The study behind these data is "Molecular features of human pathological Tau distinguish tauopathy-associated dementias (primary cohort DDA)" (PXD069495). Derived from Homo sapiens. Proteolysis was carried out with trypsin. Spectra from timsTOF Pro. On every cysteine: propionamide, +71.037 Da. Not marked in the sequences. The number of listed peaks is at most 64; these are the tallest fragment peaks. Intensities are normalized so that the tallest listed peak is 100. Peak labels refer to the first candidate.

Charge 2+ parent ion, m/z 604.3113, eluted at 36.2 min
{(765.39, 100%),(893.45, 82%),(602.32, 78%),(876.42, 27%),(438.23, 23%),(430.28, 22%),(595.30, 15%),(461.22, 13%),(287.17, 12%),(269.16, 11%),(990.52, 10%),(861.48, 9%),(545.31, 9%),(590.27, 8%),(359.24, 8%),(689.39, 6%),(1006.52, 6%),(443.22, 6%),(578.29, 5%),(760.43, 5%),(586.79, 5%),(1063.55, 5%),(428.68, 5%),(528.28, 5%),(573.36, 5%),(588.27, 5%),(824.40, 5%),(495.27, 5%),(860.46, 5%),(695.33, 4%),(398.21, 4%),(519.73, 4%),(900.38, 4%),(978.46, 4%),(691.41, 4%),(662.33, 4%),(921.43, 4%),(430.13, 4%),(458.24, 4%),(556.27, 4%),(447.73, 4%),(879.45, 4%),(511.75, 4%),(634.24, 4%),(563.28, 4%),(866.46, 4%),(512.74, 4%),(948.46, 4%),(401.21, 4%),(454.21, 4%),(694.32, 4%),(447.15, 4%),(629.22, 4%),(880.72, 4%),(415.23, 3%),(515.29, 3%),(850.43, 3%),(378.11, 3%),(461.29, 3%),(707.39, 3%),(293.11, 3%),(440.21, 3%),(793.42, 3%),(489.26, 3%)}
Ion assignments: 359.24 [y3], 430.28 [y4], 438.23 [y8-18^2], 443.22 [b5], 528.28 [y5-17], 545.31 [y5], 588.27 [b6-18], 595.30 [precursor-18^2], 602.32 [y6], 765.39 [y7], 876.42 [y8-17], 893.45 [y8], 1006.52 [y9], 1063.55 [y10]
Top candidate: GSGIQYGDAALR - 99%
Mods: none
Formula: C51H82N16O18
Share of listed intensity explained: 62%
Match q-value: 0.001
Source protein: Ras-related protein Rab-4A (RAB4A, P20338)
Position in protein: 189-200
Precursor neutral mass: 1206.608 Da
Residues the ladder does not order: G1-S2, A10-R12